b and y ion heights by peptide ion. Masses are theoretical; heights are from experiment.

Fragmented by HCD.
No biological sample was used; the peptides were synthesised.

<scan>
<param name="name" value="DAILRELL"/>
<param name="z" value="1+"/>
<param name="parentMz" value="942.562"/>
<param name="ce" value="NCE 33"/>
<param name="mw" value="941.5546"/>
<mz_array>132.102 187.071 245.186 300.155 374.229 413.239 530.330 569.341 643.414 698.383 756.498 811.467 827.535</mz_array>
<intensity_array>2 6 3 39 1 8 6 20 4 15 3 11 100</intensity_array>
<label>"y1" "b2" "y2" "b3" "y3" "b4" "y4" "b5" "y5" "b6" "y6" "b7" "y7"</label>
</scan>

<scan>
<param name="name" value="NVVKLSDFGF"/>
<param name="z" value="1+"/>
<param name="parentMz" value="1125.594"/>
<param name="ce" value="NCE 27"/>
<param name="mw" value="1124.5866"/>
<mz_array>214.119 223.108 313.187 370.176 441.282 554.366 641.398 685.319 756.425 813.414 903.493 912.483 960.515 1011.551</mz_array>
<intensity_array>67 2 84 3 23 98 34 9 73 100 58 43 25 4</intensity_array>
<label>"b2" "y2" "b3" "y3" "b4" "b5" "b6" "y6" "b7" "y7" "b8" "y8" "b9" "y9"</label>
</scan>

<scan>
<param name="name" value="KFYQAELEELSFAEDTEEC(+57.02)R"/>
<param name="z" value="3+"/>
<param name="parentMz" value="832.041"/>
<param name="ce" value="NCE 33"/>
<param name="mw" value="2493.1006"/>
<mz_array>175.119 276.171 335.150 464.192 505.253 567.293 569.774 593.235 638.330 694.282 767.372 809.309 880.456 938.352 1009.389 1138.542 1156.458 1243.490</mz_array>
<intensity_array>100 7 39 28 7 10 9 24 15 63 31 71 24 67 57 36 27 21</intensity_array>
<label>"y1" "b2" "y2" "y3" "b8++" "b4" "b9++" "y4" "b5" "y5" "b6" "y6" "b7" "y7" "y8" "b9" "y9" "y10"</label>
</scan>

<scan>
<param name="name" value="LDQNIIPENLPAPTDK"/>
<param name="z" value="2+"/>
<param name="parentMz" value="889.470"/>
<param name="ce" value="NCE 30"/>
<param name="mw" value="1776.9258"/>
<mz_array>229.118 357.177 460.240 471.220 531.277 584.304 628.330 697.388 741.414 855.457 984.500 1081.552 1194.636 1307.721 1421.763</mz_array>
<intensity_array>2 6 14 23 1 29 27 8 4 4 2 100 33 4 3</intensity_array>
<label>"b2" "b3" "y4" "b4" "y5" "b5" "y6" "b6" "y7" "y8" "y9" "y10" "y11" "y12" "y13"</label>
</scan>

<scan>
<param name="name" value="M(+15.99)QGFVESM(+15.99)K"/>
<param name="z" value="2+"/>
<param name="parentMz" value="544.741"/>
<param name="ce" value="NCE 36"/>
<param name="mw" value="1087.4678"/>
<mz_array>147.113 276.101 294.148 333.123 381.180 471.223 480.191 510.223 579.260 609.291 756.360 813.381 941.440</mz_array>
<intensity_array>52 79 47 44 100 3 15 87 6 58 29 66 5</intensity_array>
<label>"y1" "b2" "y2" "b3" "y3" "y8++" "b4" "y4" "b5" "y5" "y6" "y7" "y8"</label>
</scan>

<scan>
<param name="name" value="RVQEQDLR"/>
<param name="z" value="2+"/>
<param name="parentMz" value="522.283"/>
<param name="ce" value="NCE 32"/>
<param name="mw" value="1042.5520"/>
<mz_array>175.119 288.203 513.278 531.289 756.363 788.390 869.448 887.458</mz_array>
<intensity_array>10 100 5 3 93 2 3 5</intensity_array>
<label>"y1" "y2" "b4" "y4" "b6" "y6" "b7" "y7"</label>
</scan>

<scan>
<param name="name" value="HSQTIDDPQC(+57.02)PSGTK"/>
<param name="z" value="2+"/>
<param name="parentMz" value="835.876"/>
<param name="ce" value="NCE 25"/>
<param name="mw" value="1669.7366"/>
<mz_array>147.113 225.098 305.182 353.157 454.204 489.267 567.289 649.297 682.315 723.830 767.346 797.342 874.409 989.436 1022.454 1104.463 1182.484 1217.547 1318.594 1446.653 1533.685</mz_array>
<intensity_array>2 28 2 8 5 22 11 6 26 2 3 77 100 28 3 22 17 11 14 15 10</intensity_array>
<label>"y1" "b2" "y3" "b3" "b4" "y5" "b5" "y6" "b6" "y13++" "y14++" "b7" "y8" "y9" "b9" "y10" "b10" "y11" "y12" "y13" "y14"</label>
</scan>

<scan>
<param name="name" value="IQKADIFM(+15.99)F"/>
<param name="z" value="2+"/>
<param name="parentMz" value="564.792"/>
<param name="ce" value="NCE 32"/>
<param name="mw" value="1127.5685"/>
<mz_array>166.086 242.150 278.658 313.122 335.200 370.245 408.734 441.282 444.220 460.190 482.252 556.309 573.274 669.393 759.338 816.461 887.433 963.497 1015.492</mz_array>
<intensity_array>45 67 1 100 2 6 12 11 3 25 4 34 5 27 2 50 50 7 18</intensity_array>
<label>"y1" "b2" "b5++" "y2" "b6++" "b3" "b7++" "b4" "y7++" "y3" "b8++" "b5" "y4" "b6" "y6" "b7" "y7" "b8" "y8"</label>
</scan>

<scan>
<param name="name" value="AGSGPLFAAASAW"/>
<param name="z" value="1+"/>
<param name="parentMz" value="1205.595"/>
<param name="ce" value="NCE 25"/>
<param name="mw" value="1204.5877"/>
<mz_array>205.097 273.119 276.134 363.166 370.172 434.203 483.256 505.241 576.278 630.325 701.362 723.346 772.399 836.430 843.436 930.468 933.483 990.504 1001.505 1077.536 1134.558</mz_array>
<intensity_array>3 2 3 4 2 6 22 7 17 75 96 22 97 3 100 57 13 10 58 4 1</intensity_array>
<label>"y1" "b4" "y2" "y3" "b5" "y4" "b6" "y5" "y6" "b7" "b8" "y7" "b9" "y8" "b10" "b11" "y9" "y10" "b12" "y11" "y12"</label>
</scan>

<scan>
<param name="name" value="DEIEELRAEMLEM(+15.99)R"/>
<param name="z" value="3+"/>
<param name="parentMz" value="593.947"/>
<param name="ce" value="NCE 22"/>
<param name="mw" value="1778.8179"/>
<mz_array>245.077 282.644 322.154 348.164 358.161 443.219 451.197 487.203 526.255 543.259 564.281 582.797 608.779 616.246 647.318 695.321 711.839 768.381 895.401 1085.511</mz_array>
<intensity_array>50 1 1 2 11 2 4 4 6 3 5 14 2 2 23 6 100 95 2 2</intensity_array>
<label>"b2" "y4++" "y2" "y5++" "b3" "b7++" "y3" "b4" "y8++" "b9++" "y4" "y9++" "b10++" "b5" "y10++" "y5" "y11++" "y12++" "y7" "b9"</label>
</scan>

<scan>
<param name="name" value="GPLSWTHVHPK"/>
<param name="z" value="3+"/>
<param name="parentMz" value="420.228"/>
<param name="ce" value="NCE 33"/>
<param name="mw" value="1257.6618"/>
<mz_array>147.113 155.081 244.166 268.166 309.180 355.198 359.703 381.224 390.195 452.743 480.293 496.259 541.277 552.801 617.352 718.399 904.479 991.511</mz_array>
<intensity_array>100 87 84 4 10 6 13 22 5 13 12 40 2 14 17 24 5 5</intensity_array>
<label>"y1" "b2" "y2" "b3" "y5++" "b4" "y6++" "y3" "b7++" "y7++" "y4" "y8++" "b5" "y9++" "y5" "y6" "y7" "y8"</label>
</scan>

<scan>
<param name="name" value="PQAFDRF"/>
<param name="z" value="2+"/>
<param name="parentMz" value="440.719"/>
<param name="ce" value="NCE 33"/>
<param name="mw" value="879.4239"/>
<mz_array>166.086 226.119 292.645 297.156 322.187 437.214 559.251 584.283 655.320 783.378</mz_array>
<intensity_array>4 35 2 7 34 15 1 25 100 70</intensity_array>
<label>"y1" "b2" "y4++" "b3" "y2" "y3" "b5" "y4" "y5" "y6"</label>
</scan>

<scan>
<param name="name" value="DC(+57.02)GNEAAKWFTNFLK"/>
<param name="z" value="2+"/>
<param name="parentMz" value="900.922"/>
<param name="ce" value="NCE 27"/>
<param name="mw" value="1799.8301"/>
<mz_array>147.113 260.197 276.065 333.086 407.265 447.129 521.308 576.172 622.356 640.772 647.209 677.861 697.793 718.246 734.883 763.394 769.424 771.328 827.870 843.409 846.341 955.504 1032.420 1083.599 1154.636 1179.489 1225.673 1280.536 1354.715 1394.579 1525.780 1541.648 1654.732</mz_array>
<intensity_array>35 34 22 8 21 17 19 35 29 3 19 3 12 22 12 31 37 24 4 100 11 67 18 37 36 11 35 9 9 12 8 8 9</intensity_array>
<label>"y1" "y2" "b2" "b3" "y3" "b4" "y4" "b5" "y5" "b11++" "b6" "y11++" "b12++" "b7" "y12++" "y13++" "y6" "b13++" "b14++" "y14++" "b8" "y7" "b9" "y8" "y9" "b10" "y10" "b11" "y11" "b12" "y13" "b13" "b14"</label>
</scan>

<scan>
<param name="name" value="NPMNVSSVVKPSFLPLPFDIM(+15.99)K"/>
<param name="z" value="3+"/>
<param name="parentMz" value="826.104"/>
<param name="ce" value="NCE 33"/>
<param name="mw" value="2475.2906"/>
<mz_array>147.113 212.103 294.148 343.143 383.694 407.232 457.186 488.762 556.255 669.328 710.881 730.319 766.380 774.928 879.464 917.513 928.456 961.029 976.517 1067.584 1089.601 1236.670 1323.702 1420.755 1548.849 1647.918</mz_array>
<intensity_array>11 29 31 57 7 15 28 5 27 6 6 6 99 6 5 8 5 7 100 6 11 6 5 42 7 5</intensity_array>
<label>"y1" "b2" "y2" "b3" "y6++" "y3" "b4" "y8++" "b5" "y5" "y12++" "b7" "y6" "y13++" "y7" "y16++" "b9" "y17++" "y8" "y19++" "y9" "y10" "y11" "y12" "y13" "y14"</label>
</scan>